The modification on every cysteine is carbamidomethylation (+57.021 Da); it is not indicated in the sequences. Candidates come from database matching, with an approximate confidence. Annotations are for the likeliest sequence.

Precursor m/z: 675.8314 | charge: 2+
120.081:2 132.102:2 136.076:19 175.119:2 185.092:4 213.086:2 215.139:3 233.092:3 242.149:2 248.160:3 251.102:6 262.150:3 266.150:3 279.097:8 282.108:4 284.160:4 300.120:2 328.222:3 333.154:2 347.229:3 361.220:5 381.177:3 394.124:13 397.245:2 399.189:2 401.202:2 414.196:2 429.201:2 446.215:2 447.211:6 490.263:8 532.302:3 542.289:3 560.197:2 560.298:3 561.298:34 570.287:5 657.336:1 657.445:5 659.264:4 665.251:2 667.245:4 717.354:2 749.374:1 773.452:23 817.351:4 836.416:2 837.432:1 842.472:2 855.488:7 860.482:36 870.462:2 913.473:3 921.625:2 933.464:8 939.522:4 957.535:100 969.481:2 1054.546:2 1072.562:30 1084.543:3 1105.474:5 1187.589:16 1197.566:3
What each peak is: 175.119 -> y_1 | 262.150 -> y_2 | 361.220 -> y_3 | 490.263 -> y_4 | 561.298 -> y_5 | 773.452 -> y_7 | 860.482 -> y_8 | 957.535 -> y_9 | 1072.562 -> y_10 | 1187.589 -> y_11 | 279.097 -> b_2 | 394.124 -> b_3 | 842.472 -> y_8-18 | 939.522 -> y_9-18 | 1054.546 -> y_10-18 | 560.197 -> b_5-18 | 659.264 -> b_6-18 | 251.102 -> a_2 | 185.092 -> int. PS | 213.086 -> int. DP | 266.150 -> int. PSV-18 | 282.108 -> int. DPS-18 | 284.160 -> int. PSV | 300.120 -> int. DPS | 397.245 -> int. PSVI | 399.189 -> int. DPSV | 136.076 -> imm Y
Assignment: YDDPSVIAEVSR
Chance of being right: 99%
Also possible: nothing close
Molecular formula: C58H91N15O22
Monoisotopic mass: 1349.6463 Da
Precursor error: +1.4 ppm
Protein: Pyridoxal 5'-phosphate synthase subunit PdxS (pdxS, A0A6N2TR99)
Position in protein: 264-275
Protein's organism: Schaalia odontolytica
Neutral mass: 1349.648 Da
Specificity: one end was not made by the enzyme
Stretches of unproven order: V6-I7

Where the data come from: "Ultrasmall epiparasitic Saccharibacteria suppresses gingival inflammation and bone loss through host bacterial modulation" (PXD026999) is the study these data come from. Source species: Schaalia odontolytica. Sample conditions: material: cell wall; medium: brain heart infusion (BHI) broth; time: 24 h growth; extract: mutanolysin-released cell wall proteins. Digest: trypsin. Which instrument? Orbitrap Fusion.